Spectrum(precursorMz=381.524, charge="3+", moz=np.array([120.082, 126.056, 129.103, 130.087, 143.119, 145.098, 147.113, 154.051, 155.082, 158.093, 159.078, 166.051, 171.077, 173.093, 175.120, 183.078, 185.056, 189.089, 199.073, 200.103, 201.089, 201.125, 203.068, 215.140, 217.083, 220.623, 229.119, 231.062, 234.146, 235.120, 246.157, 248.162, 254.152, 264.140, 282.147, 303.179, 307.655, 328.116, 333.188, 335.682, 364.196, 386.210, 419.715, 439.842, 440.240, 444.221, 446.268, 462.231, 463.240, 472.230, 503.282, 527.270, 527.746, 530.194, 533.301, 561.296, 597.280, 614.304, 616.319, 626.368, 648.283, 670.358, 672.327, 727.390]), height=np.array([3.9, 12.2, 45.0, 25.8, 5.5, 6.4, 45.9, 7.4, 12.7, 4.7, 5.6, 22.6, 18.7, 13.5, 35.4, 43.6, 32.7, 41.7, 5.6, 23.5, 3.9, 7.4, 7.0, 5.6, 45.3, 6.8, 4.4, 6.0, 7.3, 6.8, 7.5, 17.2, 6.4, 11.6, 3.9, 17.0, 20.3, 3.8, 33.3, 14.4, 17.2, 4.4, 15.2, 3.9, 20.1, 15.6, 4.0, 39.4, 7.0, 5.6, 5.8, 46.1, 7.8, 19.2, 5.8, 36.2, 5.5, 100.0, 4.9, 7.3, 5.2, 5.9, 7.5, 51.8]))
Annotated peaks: 175.120 [y1], 303.179 [y2], 440.240 [y3], 220.623 [y3^2], 527.270 [y4], 264.140 [y4^2], 614.304 [y5], 307.655 [y5^2], 727.390 [y6], 364.196 [y6^2], 472.230 [y8^2], 200.103 [b2], 158.093 [y1-NH3], 597.280 [y5-NH3], 419.715 [y7-H2O^2], 527.746 [y9-NH3^2], 183.078 [b2-NH3]
Sequence: AQSELSSHQR
Match confidence: 0.99
Mods: none
Calculated mass: 1141.5476 Da
Share of listed intensity explained: 40%

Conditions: Sample organism: Arabidopsis thaliana. Digestion was done with trypsin. Data acquired on Q Exactive.